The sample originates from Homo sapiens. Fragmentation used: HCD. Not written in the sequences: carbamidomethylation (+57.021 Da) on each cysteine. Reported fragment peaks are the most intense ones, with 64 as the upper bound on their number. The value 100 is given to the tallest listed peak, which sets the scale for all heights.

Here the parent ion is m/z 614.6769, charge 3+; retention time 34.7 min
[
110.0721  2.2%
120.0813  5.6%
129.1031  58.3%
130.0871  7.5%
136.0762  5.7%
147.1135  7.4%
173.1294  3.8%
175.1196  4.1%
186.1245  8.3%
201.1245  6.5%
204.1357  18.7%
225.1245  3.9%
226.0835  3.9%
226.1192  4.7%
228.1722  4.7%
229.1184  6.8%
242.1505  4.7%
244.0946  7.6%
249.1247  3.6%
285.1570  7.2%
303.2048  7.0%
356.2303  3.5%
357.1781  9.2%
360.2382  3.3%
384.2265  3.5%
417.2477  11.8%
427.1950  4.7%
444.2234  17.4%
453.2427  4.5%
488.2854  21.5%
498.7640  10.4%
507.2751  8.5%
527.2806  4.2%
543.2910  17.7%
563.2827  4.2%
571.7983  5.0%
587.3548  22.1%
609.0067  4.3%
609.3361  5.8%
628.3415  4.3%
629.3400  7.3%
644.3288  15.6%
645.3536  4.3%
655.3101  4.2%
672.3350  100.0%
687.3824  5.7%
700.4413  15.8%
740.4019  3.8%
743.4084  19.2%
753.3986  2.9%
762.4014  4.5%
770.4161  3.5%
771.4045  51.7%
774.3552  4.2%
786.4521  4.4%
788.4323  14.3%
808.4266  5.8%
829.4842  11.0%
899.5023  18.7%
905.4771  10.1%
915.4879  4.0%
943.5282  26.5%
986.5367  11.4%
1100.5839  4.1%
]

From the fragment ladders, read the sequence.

The neutral mass calculated from the precursor m/z 614.6769 and charge 3+ is 1841.009 Da.

y-ion series, C-terminus onward, starting at 19.018 (water plus a proton):
y1 147.1135: +128.0957 = K
y2 204.1357: +57.0222 = G
y3 303.2048: +99.0691 = V
y4 417.2477: +114.0429 = N
y5 488.2854: +71.0377 = A
y6 587.3548: +99.0694 = V
y7 700.4413: +113.0865 = L/I
y8 829.4842: +129.0429 = E
y9 943.5282: +114.0440 = N
Delta (MH+ - last y): 898.49 = an open gap

b series, reading in from the N-terminus, initial value a proton (1.007):
b? 444.2234: +443.2161 = an open gap
b? 543.2910: +99.0676 = V
b? 672.3350: +129.0440 = E
b? 771.4045: +99.0695 = V
b? 899.5023: +128.0978 = K

Partial sequence: <443.2161>VEVKNELVANVGK. Each L may be isoleucine.

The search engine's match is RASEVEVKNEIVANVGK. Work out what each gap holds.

The gap of 443.2161 is RASE, calculated 443.213.
Total: 1841.001 Da calculated, 1841.009 Da from the precursor.

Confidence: 99%
Identified fragments: b6 = 672.3350; y1-H2O = 129.1031; b7 = 771.4045; y9 = 943.5282; y6 = 587.3548; y5 = 488.2854; a7 = 743.4084; y2 = 204.1357; b8 = 899.5023; b5 = 543.2910; b4 = 444.2234; y7 = 700.4413; y4 = 417.2477; y8 = 829.4842; b9-NH3^2 = 498.7640; internal NEI = 357.1781; b9^2 = 507.2751; y2-H2O = 186.1245; internal NE = 244.0946; y1-NH3 = 130.0871; y1 = 147.1135; internal VAN = 285.1570; y3 = 303.2048; internal EV = 229.1184; internal EV-CO = 201.1245; parent-NH3^3 iso1 = 609.3361; b10^2 = 571.7983; b4-NH3 = 427.1950; internal VK = 228.1722; parent-NH3^3 = 609.0067; b11^2 = 628.3415; b6-NH3 = 655.3101; b10-NH3^2 = 563.2827; internal NE-H2O = 226.0835; b14^2 = 770.4161; internal VANV = 384.2265; b7-H2O = 753.3986